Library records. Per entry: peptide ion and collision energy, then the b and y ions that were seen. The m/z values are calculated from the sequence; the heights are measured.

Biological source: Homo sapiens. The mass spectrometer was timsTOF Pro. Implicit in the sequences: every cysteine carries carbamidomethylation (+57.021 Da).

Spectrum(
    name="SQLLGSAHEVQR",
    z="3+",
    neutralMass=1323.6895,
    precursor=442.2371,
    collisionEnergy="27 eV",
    m_z=np.array([216.098, 303.178, 334.677, 370.196, 402.246, 413.712, 442.223, 442.266, 498.765, 499.287, 531.289, 555.307, 668.347, 739.385, 826.417, 883.438, 996.522]),
    y=np.array([45, 29, 46, 39, 21, 30, 64, 25, 100, 44, 71, 33, 70, 42, 28, 86, 25]),
    ion=["b2", "y2", "y5++", "y6++", "y3", "y7++", "y8++", "b4", "y9++", "b5", "y4", "y10++", "y5", "y6", "y7", "y8", "y9"]
)

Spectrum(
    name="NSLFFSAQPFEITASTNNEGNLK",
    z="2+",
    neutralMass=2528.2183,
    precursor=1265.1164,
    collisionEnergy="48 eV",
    m_z=np.array([696.335, 889.437, 895.431, 1047.506, 1148.554, 1261.638, 1390.681]),
    y=np.array([54, 79, 100, 38, 33, 66, 78]),
    ion=["b6", "y8", "b8", "y10", "y11", "y12", "y13"]
)

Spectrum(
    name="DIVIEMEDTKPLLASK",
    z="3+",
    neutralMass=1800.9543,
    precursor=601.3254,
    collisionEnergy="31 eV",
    m_z=np.array([229.118, 234.145, 328.187, 418.266, 616.831, 628.403, 681.353, 737.895, 756.498, 787.429, 857.545, 972.572, 1101.615, 1232.656, 1361.698]),
    y=np.array([64, 88, 56, 100, 80, 54, 71, 91, 42, 55, 40, 23, 38, 43, 49]),
    ion=["b2", "y2", "b3", "y4", "y11++", "y6", "y12++", "y13++", "y7", "y14++", "y8", "y9", "y10", "y11", "y12"]
)

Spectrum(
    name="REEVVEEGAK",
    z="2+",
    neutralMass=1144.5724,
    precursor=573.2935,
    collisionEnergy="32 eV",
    m_z=np.array([275.171, 404.214, 533.257, 742.373, 871.416, 928.437]),
    y=np.array([81, 91, 92, 95, 74, 100]),
    ion=["y3", "y4", "y5", "b6", "b7", "b8"]
)

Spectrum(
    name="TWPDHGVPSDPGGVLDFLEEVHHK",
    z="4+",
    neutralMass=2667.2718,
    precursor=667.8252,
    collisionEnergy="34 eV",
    m_z=np.array([421.231, 446.238, 520.299, 546.741, 633.828, 649.342, 652.289, 694.294, 778.384, 788.910, 793.363, 889.939, 891.468, 938.465, 1038.537, 1092.474, 1153.564, 1266.648]),
    y=np.array([45, 38, 59, 72, 100, 39, 49, 70, 34, 70, 43, 63, 37, 82, 22, 41, 24, 33]),
    ion=["y3", "y7++", "y4", "b10++", "y10++", "y5", "b13++", "b6", "y6", "y14++", "b7", "y16++", "y7", "y17++", "y8", "b10", "y9", "y10"]
)

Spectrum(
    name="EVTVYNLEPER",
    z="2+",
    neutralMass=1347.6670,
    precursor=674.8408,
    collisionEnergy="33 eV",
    m_z=np.array([330.166, 530.257, 643.341, 757.384, 819.425, 920.447, 1019.516, 1120.563]),
    y=np.array([100, 80, 60, 89, 59, 97, 67, 67]),
    ion=["b3", "y4", "y5", "y6", "b7", "y7", "y8", "y9"]
)

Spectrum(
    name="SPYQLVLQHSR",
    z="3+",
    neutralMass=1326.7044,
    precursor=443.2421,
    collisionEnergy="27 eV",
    m_z=np.array([262.151, 348.155, 399.210, 476.214, 527.268, 589.298, 620.844, 640.353, 739.421, 852.505, 980.564, 1143.627]),
    y=np.array([35, 32, 56, 60, 77, 29, 82, 100, 19, 32, 15, 29]),
    ion=["y2", "b3", "y3", "b4", "y4", "b5", "y10++", "y5", "y6", "y7", "y8", "y9"]
)

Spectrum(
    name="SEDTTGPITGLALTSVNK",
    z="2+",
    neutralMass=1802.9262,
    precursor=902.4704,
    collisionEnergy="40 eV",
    m_z=np.array([433.157, 447.256, 534.204, 548.304, 591.226, 661.388, 732.425, 801.362, 845.509, 902.531, 1003.578, 1116.662, 1213.715, 1270.737, 1357.685]),
    y=np.array([36, 48, 62, 100, 60, 96, 55, 46, 61, 75, 92, 78, 88, 61, 51]),
    ion=["b4", "y4", "b5", "y5", "b6", "y6", "y7", "b8", "y8", "y9", "y10", "y11", "y12", "y13", "b14"]
)